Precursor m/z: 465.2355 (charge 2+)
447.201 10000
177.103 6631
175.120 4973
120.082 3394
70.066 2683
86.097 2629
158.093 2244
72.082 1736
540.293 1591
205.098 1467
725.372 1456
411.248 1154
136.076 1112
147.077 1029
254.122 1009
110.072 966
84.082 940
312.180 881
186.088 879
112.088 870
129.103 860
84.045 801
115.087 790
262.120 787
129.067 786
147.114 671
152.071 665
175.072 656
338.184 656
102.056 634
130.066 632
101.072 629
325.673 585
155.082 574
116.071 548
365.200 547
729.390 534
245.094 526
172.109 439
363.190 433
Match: GFGQEVHR - 0.99
Modified residues: none; Precursor mass error: +5.3 ppm; Matched intensity: 53%; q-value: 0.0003; From protein: SR-related and CTD-associated factor 8 (SCAF8, Q9UPN6); Organism: Homo sapiens; Precursor neutral mass: 928.456 Da
Peaks accounted for: 175.120 y1, 312.180 y2, 411.248 y3, 540.293 y4, 725.372 y6, 363.190 y6^2, 205.098 b2, 262.120 b3, 158.093 y1-NH3, 325.673 y5-H2O^2, 177.103 a2, 186.088 internal GQ, 72.082 immonium V, 84.045 immonium E-H2O, 101.072 immonium Q, 102.056 immonium E, 110.072 immonium H, 112.088 immonium R-NH3, 120.082 immonium F

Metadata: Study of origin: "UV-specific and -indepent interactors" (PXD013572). The sample was sourced from Homo sapiens. Proteins were digested with trypsin. How were the spectra acquired? On Q Exactive, using HCD.